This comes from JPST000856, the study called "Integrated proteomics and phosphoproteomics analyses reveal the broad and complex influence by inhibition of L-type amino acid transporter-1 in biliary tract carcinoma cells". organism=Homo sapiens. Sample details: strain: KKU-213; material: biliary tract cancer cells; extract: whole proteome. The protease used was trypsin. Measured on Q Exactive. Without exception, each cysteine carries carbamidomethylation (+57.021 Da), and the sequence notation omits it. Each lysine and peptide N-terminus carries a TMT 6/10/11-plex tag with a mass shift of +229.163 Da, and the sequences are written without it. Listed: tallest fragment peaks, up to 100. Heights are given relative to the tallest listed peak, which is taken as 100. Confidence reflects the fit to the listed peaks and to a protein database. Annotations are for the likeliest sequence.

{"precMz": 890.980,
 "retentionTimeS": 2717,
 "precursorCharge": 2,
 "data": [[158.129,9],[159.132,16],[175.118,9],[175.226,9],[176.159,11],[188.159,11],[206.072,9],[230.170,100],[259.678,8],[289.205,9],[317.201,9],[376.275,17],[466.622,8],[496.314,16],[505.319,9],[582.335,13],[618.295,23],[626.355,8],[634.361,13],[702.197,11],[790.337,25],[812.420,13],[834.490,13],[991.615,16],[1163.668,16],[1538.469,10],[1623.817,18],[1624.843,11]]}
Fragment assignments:
376.275,y1 +K
505.319,y2 +E
634.361,y3 +E
991.615,y4 +K
1163.668,y6 +GD
582.335,y6^2
317.201,b1 +S
618.295,b4 +EGD
790.337,b6 +GD
289.205,a1
230.170,intact tag
Likeliest peptide: SEGDGDKEEK, 99%
Intensity explained: 57%
Bonds covered: 6 of 9
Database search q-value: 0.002
Residues the ladder does not order: E2-D4, G5-D6